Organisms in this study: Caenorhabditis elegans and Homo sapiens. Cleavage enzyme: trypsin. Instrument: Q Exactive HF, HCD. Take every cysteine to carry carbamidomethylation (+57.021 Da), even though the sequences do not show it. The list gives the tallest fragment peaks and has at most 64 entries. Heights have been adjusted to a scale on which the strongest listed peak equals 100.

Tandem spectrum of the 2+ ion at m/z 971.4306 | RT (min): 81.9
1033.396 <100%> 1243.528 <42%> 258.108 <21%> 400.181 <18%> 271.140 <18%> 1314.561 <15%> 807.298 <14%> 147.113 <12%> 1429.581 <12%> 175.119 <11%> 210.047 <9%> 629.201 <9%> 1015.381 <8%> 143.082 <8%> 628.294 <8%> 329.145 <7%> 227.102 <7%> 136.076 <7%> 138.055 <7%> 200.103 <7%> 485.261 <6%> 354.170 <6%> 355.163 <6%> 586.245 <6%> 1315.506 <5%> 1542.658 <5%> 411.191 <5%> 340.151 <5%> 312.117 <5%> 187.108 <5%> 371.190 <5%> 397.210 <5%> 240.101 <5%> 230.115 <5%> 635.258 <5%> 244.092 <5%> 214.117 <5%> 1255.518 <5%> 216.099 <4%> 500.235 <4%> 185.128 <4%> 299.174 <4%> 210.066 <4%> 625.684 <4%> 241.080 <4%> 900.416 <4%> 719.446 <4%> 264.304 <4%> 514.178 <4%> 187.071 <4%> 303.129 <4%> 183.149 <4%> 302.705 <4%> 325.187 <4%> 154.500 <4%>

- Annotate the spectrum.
  147.113 → y1
635.258 → y5
807.298 → y7
1033.396 → y9
1243.528 → y11
1314.561 → y12
1429.581 → y13
1542.658 → y14
143.082 → b2
271.140 → b3
400.181 → b4
628.294 → b6
1015.381 → y9-H2O
187.071 → internal DA
200.103 → internal AQ
227.102 → internal PE
230.115 → internal QE-CO
258.108 → internal QE
329.145 → internal AQE
371.190 → internal QEL
397.210 → internal LDAP
514.178 → internal PEGDD
629.201 → internal PEGDDD

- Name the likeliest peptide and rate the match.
  AAQELDAPIPEGDDDEEK
Estimated confidence: 99%

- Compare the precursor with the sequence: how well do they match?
  The theoretical m/z is 971.4316, which gives an error of -1.1 ppm.

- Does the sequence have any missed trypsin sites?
  Count: 0.